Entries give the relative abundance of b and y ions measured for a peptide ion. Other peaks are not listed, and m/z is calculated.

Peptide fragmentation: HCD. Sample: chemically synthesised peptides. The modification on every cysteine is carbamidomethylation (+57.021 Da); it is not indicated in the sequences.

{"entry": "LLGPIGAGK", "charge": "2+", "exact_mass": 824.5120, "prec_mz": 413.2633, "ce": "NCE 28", "mz_values": [147.113,204.134,227.175,271.668,275.171,284.197,300.179,332.193,356.721,445.277,542.330,599.351,712.435], "intensity_values": [0.009,0.022,0.146,0.054,0.033,0.023,0.031,0.132,0.017,0.032,0.109,1.000,0.212], "annotation": ["y(1)","y(2)","b(2)","y(6)^2","y(3)","b(3)","y(7)^2","y(4)","y(8)^2","y(5)","y(6)","y(7)","y(8)"]}

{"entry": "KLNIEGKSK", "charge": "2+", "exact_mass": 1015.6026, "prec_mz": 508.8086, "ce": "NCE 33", "mz_values": [147.113,234.145,242.186,661.388,783.472,870.504,888.515], "intensity_values": [1.000,0.275,0.229,0.354,0.302,0.134,0.074], "annotation": ["y(1)","y(2)","b(2)","y(6)","b(7)","b(8)","y(8)"]}

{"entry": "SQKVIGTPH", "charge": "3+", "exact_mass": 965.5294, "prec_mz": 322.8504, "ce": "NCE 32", "mz_values": [156.077,216.098,253.130,344.193,354.177,411.199,443.261,524.283,623.351], "intensity_values": [0.694,0.206,1.000,0.056,0.018,0.115,0.260,0.056,0.017], "annotation": ["y(1)","b(2)","y(2)","b(3)","y(3)","y(4)","b(4)","y(5)","y(6)"]}

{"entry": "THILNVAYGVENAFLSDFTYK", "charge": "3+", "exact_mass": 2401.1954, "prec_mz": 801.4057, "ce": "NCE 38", "mz_values": [147.113,239.114,310.176,352.198,411.224,558.292,673.319,678.393,749.430,760.351,873.435,912.494,969.515,1020.504,1068.584,1091.541,1205.584,1334.626], "intensity_values": [0.463,0.138,0.707,0.245,0.622,0.562,0.328,0.383,0.758,1.000,0.868,0.292,0.978,0.580,0.153,0.225,0.133,0.097], "annotation": ["y(1)","b(2)","y(2)","b(3)","y(3)","y(4)","y(5)","b(6)","b(7)","y(6)","y(7)","b(8)","b(9)","y(8)","b(10)","y(9)","y(10)","y(11)"]}

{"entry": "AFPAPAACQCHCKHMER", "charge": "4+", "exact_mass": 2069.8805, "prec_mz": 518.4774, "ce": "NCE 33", "mz_values": [175.119,219.113,286.634,435.202,506.206,529.885,562.236,572.261,700.356,723.286,758.805,794.323,842.850,860.387,878.368,997.445,1157.476], "intensity_values": [0.153,0.051,0.032,0.089,0.041,0.079,1.000,0.157,0.088,0.155,0.341,0.457,0.407,0.105,0.033,0.048,0.032], "annotation": ["y(1)","b(2)","y(4)^2","y(3)","y(11)^3","y(12)^3","y(13)^3","y(4)","y(5)","y(10)^2","y(11)^2","y(12)^2","y(13)^2","y(6)","y(14)^2","y(7)","y(8)"]}